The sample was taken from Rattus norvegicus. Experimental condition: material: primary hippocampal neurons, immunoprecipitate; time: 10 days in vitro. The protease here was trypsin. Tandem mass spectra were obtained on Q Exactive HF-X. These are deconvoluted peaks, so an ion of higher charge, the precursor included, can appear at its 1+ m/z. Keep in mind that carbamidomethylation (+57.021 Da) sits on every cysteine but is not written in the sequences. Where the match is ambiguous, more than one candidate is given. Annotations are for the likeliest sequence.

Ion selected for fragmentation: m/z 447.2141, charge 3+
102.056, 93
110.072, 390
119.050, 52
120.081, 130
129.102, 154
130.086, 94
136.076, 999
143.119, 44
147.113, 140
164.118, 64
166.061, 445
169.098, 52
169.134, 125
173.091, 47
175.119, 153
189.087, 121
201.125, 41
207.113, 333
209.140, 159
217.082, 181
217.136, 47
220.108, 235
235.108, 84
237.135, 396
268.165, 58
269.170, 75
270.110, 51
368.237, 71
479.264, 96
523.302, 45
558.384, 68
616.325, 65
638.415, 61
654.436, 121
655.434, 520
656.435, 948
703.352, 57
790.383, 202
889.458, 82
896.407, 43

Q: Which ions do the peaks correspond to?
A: 147.113 (y1), 479.264 (y5), 616.325 (y6), 703.352 (y7), 790.383 (y8), 889.458 (y9), 235.108 (b2), 129.102 (y1-H2O), 130.086 (y1-NH3), 207.113 (a2), 102.056 (E immonium), 110.072 (H immonium), 120.081 (F immonium), 136.076 (Y immonium)

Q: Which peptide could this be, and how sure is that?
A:
1. YASEVSSHGGAFK	99%

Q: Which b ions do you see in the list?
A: b2.